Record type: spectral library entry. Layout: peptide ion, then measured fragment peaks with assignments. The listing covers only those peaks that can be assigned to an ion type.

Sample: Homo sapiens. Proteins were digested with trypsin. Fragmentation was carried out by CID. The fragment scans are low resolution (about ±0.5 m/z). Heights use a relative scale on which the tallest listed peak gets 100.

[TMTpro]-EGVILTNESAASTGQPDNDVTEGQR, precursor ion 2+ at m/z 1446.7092
[489.39,18] <y4>;
[590.33,67] <y5>;
[591.30,29] <y5 13C>;
[689.31,51] <y6>;
[690.34,17] <y6 13C>;
[703.44,55] <b4>;
[704.43,31] <b4 13C>;
[816.53,44] <b5>;
[918.50,80] <y8>;
[1031.58,25] <b7>;
[1130.55,100] <y10>;
[1160.70,36] <b8>;
[1247.64,34] <b9>;
[1248.66,21] <b9 13C>;
[1301.72,18] <b10-NH3>;
[1315.55,33] <y12>;
[1316.62,32] <y12 13C>;
[1318.88,38] <b10>;
[1389.80,29] <b11>;
[1503.70,33] <y14>;
[1504.69,37] <y14 13C>;
[1559.84,21] <b13-H2O>;
[1560.80,31] <b13-NH3>;
[1732.88,24] <y17>;
[1763.03,37] <b15>;
[1975.91,51] <y19>
How sure: 0.99

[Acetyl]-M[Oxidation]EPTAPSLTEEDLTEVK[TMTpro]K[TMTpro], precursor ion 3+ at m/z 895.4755
[442.26,6] <y2 2+>;
[451.48,2] <y1>;
[491.83,4] <y3 2+>;
[499.13,5] <b4-H2O>;
[556.31,3] <y4 2+>;
[570.19,17] <b5-H2O>;
[571.19,5] <b5-H2O 13C>;
[588.24,5] <b5>;
[699.99,2] <y13 3+>;
[789.78,34] <y16 3+>;
[832.85,21] <y17 3+>;
[1049.08,100] <y13 2+>;
[1084.99,5] <y14 2+>;
[1183.64,6] <y16 2+>;
[1248.14,4] <y17 2+>;
[1325.78,7] <y6>
How sure: 0.99

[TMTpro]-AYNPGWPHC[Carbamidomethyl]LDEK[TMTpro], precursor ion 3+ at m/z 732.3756
[451.33,50] <y1>;
[452.29,12] <y1 13C>;
[580.37,32] <y2>;
[581.39,10] <y2 13C>;
[601.86,11] <y7 2+>;
[605.28,11] <b8-H2O 2+>;
[677.42,21] <y3-H2O>;
[694.47,100] <b9 2+>;
[695.41,43] <y3>;
[696.37,7] <y3 13C>;
[714.39,22] <y9-H2O 2+>;
[723.33,11] <y9 2+>;
[751.30,16] <b10 2+>;
[807.48,9] <b5>;
[873.36,30] <b12 2+>;
[993.41,5] <b6>;
[1388.63,12] <y8>
How sure: 0.99